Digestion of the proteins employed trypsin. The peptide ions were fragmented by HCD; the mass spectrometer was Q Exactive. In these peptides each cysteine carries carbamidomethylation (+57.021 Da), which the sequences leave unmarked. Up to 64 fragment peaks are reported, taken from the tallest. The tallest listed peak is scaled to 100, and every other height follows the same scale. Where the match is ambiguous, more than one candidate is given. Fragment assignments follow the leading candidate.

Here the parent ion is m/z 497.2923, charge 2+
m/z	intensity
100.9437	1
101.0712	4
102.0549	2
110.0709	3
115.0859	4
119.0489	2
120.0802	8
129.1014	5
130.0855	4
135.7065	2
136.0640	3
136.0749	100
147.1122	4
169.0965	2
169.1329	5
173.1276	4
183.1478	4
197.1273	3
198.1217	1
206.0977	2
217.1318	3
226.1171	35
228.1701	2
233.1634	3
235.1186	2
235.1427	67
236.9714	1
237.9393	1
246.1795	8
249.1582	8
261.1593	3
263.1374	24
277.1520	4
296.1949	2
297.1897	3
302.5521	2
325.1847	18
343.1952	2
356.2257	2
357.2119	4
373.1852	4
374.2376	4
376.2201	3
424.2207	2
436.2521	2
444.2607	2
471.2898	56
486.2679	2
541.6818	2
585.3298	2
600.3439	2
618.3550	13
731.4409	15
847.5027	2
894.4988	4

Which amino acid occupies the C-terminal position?
Lysine, symbol K.

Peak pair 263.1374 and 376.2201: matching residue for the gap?
A residue mass of 113.0841, that of leucine or isoleucine (L/I), matches the observed gap of 113.0827.

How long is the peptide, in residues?
A total of 8 residues.

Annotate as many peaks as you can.
101.0712 -> immonium Q, 120.0802 -> immonium F, 129.1014 -> y(1)-H2O, 130.0855 -> y(1)-NH3, 136.0749 -> immonium Y, 147.1122 -> y(1), 198.1217 -> int. PQ-CO, 226.1171 -> int. PQ, 228.1701 -> y(2)-H2O, 233.1634 -> int. LF-CO, 235.1427 -> a(2), 246.1795 -> y(2), 249.1582 -> int. YL-CO, 261.1593 -> int. LF, 263.1374 -> b(2), 277.1520 -> int. YL, 325.1847 -> int. PQV, 356.2257 -> y(3)-H2O, 357.2119 -> y(3)-NH3, 373.1852 -> int. FPQ, 374.2376 -> y(3), 376.2201 -> b(3), 424.2207 -> int. YLF, 471.2898 -> y(4), 486.2679 -> int. LFPQ, 618.3550 -> y(5), 731.4409 -> y(6), 894.4988 -> y(7)

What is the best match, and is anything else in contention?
{"VYLFPQVK": "near certain, 99%"}

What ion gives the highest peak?
Peak at m/z 136.0749, assigned immonium Y: the immonium ion of tyrosine.

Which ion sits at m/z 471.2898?
The signal at m/z 471.2898 is annotated y(4): the last 4 residues (PQVK), charge 1+.

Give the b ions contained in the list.
b2 and b3.